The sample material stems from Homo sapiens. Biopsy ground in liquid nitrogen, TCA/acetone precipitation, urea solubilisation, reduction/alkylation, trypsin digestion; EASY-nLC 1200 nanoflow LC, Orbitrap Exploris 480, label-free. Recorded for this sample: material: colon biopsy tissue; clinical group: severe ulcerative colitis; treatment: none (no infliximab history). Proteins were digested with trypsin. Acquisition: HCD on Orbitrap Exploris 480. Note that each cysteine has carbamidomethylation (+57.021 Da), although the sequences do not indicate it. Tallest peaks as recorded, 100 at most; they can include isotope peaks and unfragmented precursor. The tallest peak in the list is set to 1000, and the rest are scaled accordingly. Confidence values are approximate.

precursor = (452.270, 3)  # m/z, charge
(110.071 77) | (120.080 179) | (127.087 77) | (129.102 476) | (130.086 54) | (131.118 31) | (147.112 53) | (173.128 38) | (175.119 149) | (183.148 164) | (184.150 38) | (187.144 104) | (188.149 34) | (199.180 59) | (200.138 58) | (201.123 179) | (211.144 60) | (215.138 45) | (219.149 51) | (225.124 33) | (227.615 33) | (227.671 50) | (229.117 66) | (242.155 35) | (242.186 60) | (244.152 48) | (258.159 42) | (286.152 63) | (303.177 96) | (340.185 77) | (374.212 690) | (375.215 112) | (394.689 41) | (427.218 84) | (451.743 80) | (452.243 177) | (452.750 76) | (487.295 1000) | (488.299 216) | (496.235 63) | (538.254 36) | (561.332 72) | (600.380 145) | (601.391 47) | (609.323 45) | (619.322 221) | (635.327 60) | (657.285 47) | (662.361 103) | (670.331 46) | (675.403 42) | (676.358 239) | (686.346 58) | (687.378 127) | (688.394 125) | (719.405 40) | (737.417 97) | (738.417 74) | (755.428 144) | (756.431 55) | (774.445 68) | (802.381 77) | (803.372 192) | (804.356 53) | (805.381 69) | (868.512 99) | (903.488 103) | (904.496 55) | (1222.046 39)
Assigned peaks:
m/z 487.295: y4
m/z 374.212: y3
m/z 488.299: y4 iso1
m/z 201.123: int(SI)
m/z 183.148: int(PI-28)
m/z 175.119: y1
m/z 600.380: y5
m/z 755.428: b7
m/z 375.215: y3 iso1
m/z 903.488: y8
m/z 868.512: b8
m/z 737.417: b7-18
m/z 303.177: y2
m/z 427.218: int(PIES)
m/z 340.185: int(PIE)
m/z 738.417: b7-18 iso1
m/z 774.445: y7
m/z 286.152: y2-17
m/z 211.144: int(PI)
m/z 242.186: b2
m/z 904.496: y8 iso1
m/z 756.431: b7 iso1
m/z 244.152: y4^2
m/z 184.150: int(PI-28) iso1
m/z 173.128: int(SI-28)
Top hit: LKPIESSILAQR, probability 98%
Elemental formula: C60H107N17O18 | Share of listed intensity explained: 51% | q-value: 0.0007 | Species: Homo sapiens | Observed mass: 1353.788 Da | Specificity: one end was not made by the enzyme